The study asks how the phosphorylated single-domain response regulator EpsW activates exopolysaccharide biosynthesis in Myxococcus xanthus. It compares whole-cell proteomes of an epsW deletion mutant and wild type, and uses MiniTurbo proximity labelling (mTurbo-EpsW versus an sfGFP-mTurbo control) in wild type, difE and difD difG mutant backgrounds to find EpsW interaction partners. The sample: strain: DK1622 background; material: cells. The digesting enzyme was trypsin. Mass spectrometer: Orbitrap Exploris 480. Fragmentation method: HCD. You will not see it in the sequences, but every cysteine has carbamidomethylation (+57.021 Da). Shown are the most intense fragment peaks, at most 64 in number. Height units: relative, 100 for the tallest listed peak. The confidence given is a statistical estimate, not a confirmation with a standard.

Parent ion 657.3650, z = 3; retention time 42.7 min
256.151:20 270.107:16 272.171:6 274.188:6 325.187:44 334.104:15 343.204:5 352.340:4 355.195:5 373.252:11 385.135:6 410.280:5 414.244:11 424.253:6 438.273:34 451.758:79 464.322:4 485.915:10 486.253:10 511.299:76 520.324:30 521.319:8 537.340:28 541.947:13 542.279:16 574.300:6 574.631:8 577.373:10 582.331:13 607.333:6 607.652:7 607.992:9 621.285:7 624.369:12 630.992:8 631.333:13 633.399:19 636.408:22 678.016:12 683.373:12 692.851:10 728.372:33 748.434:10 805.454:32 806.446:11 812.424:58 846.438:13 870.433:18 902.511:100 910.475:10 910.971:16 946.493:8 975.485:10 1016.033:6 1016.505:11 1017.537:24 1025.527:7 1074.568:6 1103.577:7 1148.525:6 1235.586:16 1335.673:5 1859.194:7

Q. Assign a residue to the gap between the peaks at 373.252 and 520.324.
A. Measured gap 147.072 versus residue mass 147.068: a match to phenylalanine (F).

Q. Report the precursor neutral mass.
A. The m/z less the proton mass (1.00728), all multiplied by 3, is 1969.073 Da.

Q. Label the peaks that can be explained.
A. y2+ +VR 274.188, y3+ +V 373.252, y4+ +F 520.324, y6+ +DL 748.434, y7+ +G 805.454, y8+ +P 902.511, y8++ 451.758, y9+ +D 1017.537, b6+ 636.408, int(DPG) 270.107, int(PNL) 325.187, int(SMD) 334.104, int(DPGD) 385.135, int(VPNL) 424.253, int(PNLL) 438.273, int(PNLLV) 537.340, int(PNLLVS) 624.369

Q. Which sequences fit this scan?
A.
#1 VVPNLLVSMDPGDLFVVR - 0.99
Probable second peptide in the scan: RGQGPETTIVHHAAPAPVAASVGVEYTAPAAPR, charge 5, m/z 656.55; its peaks: y2+ 272.171, y4+ 414.244, y5+ 511.299, y6+ 582.331, y9+ 975.485